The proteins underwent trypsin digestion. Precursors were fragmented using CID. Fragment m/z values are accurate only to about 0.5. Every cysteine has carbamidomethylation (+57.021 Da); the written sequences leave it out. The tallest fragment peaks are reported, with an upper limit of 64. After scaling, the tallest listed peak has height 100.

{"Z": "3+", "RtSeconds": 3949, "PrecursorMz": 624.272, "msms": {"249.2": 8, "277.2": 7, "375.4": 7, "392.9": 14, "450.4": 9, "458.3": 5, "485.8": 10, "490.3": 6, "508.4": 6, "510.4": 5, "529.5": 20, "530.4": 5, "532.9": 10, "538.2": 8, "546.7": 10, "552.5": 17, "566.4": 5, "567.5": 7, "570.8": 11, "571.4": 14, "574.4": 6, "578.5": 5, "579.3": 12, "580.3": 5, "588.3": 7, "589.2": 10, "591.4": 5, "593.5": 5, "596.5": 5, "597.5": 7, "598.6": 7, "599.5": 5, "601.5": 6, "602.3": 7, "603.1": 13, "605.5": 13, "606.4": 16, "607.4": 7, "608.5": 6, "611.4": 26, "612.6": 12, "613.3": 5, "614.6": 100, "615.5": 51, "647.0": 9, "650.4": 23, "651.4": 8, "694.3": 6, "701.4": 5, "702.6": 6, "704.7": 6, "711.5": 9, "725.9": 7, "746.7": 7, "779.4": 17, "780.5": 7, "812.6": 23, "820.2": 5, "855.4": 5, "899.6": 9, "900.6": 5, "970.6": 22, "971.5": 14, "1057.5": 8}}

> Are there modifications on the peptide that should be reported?
No, nothing to report.

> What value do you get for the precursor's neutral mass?
Neutral mass = 3 × (m/z − 1.00728) = 1869.794 Da.

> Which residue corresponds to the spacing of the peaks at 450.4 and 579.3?
Peak-to-peak difference 128.9; matches glutamate (E), residue mass 129.0.

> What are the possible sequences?
SCMENKNDLEAEFQR
P(correct): 0.99

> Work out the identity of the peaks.
450.4: y3
546.7: b9++
552.5: y9-H2O++
579.3: y4
580.3: y4 M+1
611.4: b10++
647.0: b11++
650.4: y5
651.4: y5 M+1
711.5: b12++
779.4: y6
780.5: y6 M+1
812.6: y13++